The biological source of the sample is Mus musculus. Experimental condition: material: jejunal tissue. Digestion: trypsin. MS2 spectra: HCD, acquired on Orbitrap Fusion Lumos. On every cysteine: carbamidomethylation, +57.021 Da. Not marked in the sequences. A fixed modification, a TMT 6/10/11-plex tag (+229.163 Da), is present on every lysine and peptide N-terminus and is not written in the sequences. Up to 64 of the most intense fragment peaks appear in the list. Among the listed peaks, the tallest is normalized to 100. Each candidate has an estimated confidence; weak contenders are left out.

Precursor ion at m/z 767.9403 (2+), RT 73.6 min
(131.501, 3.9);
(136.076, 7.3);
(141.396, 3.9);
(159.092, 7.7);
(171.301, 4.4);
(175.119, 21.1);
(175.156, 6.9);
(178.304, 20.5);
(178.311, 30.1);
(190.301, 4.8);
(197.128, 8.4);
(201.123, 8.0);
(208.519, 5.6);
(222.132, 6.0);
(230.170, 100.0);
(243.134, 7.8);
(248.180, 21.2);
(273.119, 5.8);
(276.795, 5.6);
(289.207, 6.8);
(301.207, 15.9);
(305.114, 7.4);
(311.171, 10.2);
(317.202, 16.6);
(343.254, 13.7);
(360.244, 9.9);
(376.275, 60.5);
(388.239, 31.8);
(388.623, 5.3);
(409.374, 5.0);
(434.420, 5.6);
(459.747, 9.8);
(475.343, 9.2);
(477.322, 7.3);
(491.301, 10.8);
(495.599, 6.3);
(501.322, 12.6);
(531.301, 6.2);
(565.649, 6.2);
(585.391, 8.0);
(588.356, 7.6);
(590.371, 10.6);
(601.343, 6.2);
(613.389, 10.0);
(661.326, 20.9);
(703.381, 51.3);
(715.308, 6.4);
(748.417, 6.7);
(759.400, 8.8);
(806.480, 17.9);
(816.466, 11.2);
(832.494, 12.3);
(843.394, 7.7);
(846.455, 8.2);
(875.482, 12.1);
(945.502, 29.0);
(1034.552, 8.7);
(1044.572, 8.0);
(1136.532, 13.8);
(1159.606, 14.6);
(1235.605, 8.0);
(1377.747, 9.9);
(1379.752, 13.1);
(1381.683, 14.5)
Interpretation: SAISDIEVDK (very high)
Chemical formula: C61[13C]8H117N13[15N]2O23 | Mass error: +0.3 ppm | Order not fixed by the main ion series: none
Peak annotations: [(230.17, "tag ion"), (376.28, "y_1"), (703.38, "b_5"), (388.24, "b_2"), (945.50, "b_7"), (317.20, "b_1"), (1159.61, "b_9"), (501.32, "b_3"), (832.49, "y_5"), (816.47, "b_6"), (491.30, "y_2"), (590.37, "y_3"), (360.24, "a_2"), (1034.55, "y_7"), (1044.57, "b_8"), (588.36, "b_4"), (289.21, "a_1")]